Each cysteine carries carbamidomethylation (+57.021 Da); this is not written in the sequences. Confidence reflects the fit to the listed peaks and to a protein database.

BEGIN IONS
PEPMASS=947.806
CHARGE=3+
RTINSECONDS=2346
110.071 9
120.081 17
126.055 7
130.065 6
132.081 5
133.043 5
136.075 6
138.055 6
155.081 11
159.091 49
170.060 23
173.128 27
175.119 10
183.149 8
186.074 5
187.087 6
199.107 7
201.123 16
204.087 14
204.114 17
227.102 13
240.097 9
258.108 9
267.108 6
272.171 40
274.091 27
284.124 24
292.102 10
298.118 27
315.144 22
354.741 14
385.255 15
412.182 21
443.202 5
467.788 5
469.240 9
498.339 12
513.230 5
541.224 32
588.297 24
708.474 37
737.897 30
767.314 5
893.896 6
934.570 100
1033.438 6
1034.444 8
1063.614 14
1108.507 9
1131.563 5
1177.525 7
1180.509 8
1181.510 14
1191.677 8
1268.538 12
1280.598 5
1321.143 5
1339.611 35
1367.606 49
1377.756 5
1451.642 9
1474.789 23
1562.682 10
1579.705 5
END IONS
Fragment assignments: 120.081 is immonium F | 133.043 is immonium C(cam) | 155.081 is internal PG | 173.128 is a2 | 175.119 is y1 | 199.107 is internal EP-CO | 201.123 is b2 | 227.102 is internal EP | 240.097 is internal EQ-H2O | 258.108 is internal EQ | 272.171 is y2 | 284.124 is internal PGE | 354.741 is y6++ | 385.255 is y3 | 412.182 is internal PGEQ | 467.788 is y8++ | 498.339 is y4 | 541.224 is internal PGEQE | 708.474 is y6 | 737.897 is y13++ | 934.570 is y8 | 1063.614 is y9 | 1108.507 is b10 | 1131.563 is y20++ | 1191.677 is y10 | 1268.538 is b11 | 1321.143 is y23++ | 1339.611 is a12 | 1367.606 is b12 | 1474.789 is y13
Best match: SIFTMADRGECVPGEQEPEPILIPR [0.99]
Formula: C123H197N33O40S2 | Monoisotopic mass: 2840.3837 Da | Protein match: Protein AMBP (AMBP, P02760) | Position in protein: 178-202 | Protein's organism: Homo sapiens | Neutral mass: 2840.396 Da | Order not shown by the fragments: S1-I2, F3-M5, A6-E10, P13-E15, P18-E19, P20-I21

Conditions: Biological source: Homo sapiens. Recorded for this sample: material: urine; clinical group: healthy; extract: protein fraction (ultrafiltration retentate, digested); fraction: fraction 3-5; method: LC-MS/MS, Q Exactive. Note that fragmentation was by HCD.